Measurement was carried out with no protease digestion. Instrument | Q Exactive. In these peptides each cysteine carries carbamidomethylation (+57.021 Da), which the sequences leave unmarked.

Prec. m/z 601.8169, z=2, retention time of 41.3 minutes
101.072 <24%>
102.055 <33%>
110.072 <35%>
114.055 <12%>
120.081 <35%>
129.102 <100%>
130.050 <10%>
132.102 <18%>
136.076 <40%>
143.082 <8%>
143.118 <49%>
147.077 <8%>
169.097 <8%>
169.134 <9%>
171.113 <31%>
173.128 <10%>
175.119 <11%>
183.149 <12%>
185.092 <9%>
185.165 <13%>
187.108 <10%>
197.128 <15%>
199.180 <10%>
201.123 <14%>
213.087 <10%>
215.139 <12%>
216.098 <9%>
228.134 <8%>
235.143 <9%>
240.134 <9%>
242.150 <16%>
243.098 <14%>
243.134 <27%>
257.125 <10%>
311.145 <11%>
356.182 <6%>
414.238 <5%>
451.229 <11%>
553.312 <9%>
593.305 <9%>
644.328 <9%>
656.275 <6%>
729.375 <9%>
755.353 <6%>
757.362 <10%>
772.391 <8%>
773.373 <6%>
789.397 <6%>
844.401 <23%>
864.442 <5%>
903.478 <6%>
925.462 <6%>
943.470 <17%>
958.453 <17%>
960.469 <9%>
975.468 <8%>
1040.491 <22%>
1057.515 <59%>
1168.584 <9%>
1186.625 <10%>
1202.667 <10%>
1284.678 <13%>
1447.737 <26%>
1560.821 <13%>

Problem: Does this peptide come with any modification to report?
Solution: No modification to report.

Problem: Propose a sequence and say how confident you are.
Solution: GLETEKADVQL, 0.99

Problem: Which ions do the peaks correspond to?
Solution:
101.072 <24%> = immonium Q
102.055 <33%> = immonium E
110.072 <35%> = none
114.055 <12%> = none
120.081 <35%> = none
129.102 <100%> = none
130.050 <10%> = none
132.102 <18%> = y1
136.076 <40%> = none
143.082 <8%> = none
143.118 <49%> = a2
147.077 <8%> = none
169.097 <8%> = none
169.134 <9%> = none
171.113 <31%> = b2
173.128 <10%> = none
175.119 <11%> = none
183.149 <12%> = none
185.092 <9%> = none
185.165 <13%> = none
187.108 <10%> = none
197.128 <15%> = none
199.180 <10%> = none
201.123 <14%> = none
213.087 <10%> = none
215.139 <12%> = none
216.098 <9%> = none
228.134 <8%> = none
235.143 <9%> = none
240.134 <9%> = none
242.150 <16%> = y2-H2O
243.098 <14%> = none
243.134 <27%> = y2-NH3
257.125 <10%> = none
311.145 <11%> = none
356.182 <6%> = none
414.238 <5%> = none
451.229 <11%> = none
553.312 <9%> = none
593.305 <9%> = precursor-NH3^2
644.328 <9%> = none
656.275 <6%> = none
729.375 <9%> = b7
755.353 <6%> = none
757.362 <10%> = none
772.391 <8%> = none
773.373 <6%> = none
789.397 <6%> = none
844.401 <23%> = b8
864.442 <5%> = none
903.478 <6%> = y8
925.462 <6%> = b9-H2O
943.470 <17%> = b9
958.453 <17%> = none
960.469 <9%> = none
975.468 <8%> = none
1040.491 <22%> = none
1057.515 <59%> = none
1168.584 <9%> = none
1186.625 <10%> = none
1202.667 <10%> = none
1284.678 <13%> = none
1447.737 <26%> = none
1560.821 <13%> = none

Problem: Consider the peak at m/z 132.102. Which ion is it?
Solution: The ion y1 gives the peak at m/z 132.102; it corresponds to the last residue (L), charge 1+.

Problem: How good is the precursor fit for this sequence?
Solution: The m/z calculates to 601.8168, so the error is +0.2 ppm.